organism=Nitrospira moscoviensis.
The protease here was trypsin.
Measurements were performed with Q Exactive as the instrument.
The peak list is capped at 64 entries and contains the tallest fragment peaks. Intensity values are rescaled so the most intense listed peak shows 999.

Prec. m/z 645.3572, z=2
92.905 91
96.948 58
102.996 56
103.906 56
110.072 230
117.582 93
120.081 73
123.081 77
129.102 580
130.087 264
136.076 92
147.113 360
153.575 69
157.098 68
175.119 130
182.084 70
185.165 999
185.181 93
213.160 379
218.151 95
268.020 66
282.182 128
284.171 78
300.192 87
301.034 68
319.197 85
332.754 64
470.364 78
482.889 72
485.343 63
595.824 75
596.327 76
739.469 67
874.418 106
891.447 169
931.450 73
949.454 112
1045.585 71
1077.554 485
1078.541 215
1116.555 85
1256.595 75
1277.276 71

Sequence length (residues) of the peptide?
It contains 12 residues.

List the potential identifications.
* VLSVEDRTATAK (0.99)

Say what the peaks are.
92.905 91 ?
96.948 58 ?
102.996 56 ?
103.906 56 ?
110.072 230 ?
117.582 93 ?
120.081 73 ?
123.081 77 ?
129.102 580 y1-H2O
130.087 264 y1-NH3
136.076 92 ?
147.113 360 y1
153.575 69 ?
157.098 68 ?
175.119 130 ?
182.084 70 ?
185.165 999 a2
185.181 93 ?
213.160 379 b2
218.151 95 y2
268.020 66 ?
282.182 128 b3-H2O
284.171 78 ?
300.192 87 b3
301.034 68 ?
319.197 85 y3
332.754 64 ?
470.364 78 ?
482.889 72 ?
485.343 63 ?
595.824 75 y11++
596.327 76 y11++ isotope
739.469 67 ?
874.418 106 ?
891.447 169 y8
931.450 73 ?
949.454 112 ?
1045.585 71 ?
1077.554 485 y10
1078.541 215 ?
1116.555 85 ?
1256.595 75 ?
1277.276 71 ?

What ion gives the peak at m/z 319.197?
You are looking at y3 at m/z 319.197, which corresponds to the last 3 residues (TAK), charge 1+.

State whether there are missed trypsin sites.
Uncut after R7; total 1.

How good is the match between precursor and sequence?
The calculated m/z equals 645.3566; accordingly, the error equals +0.9 ppm.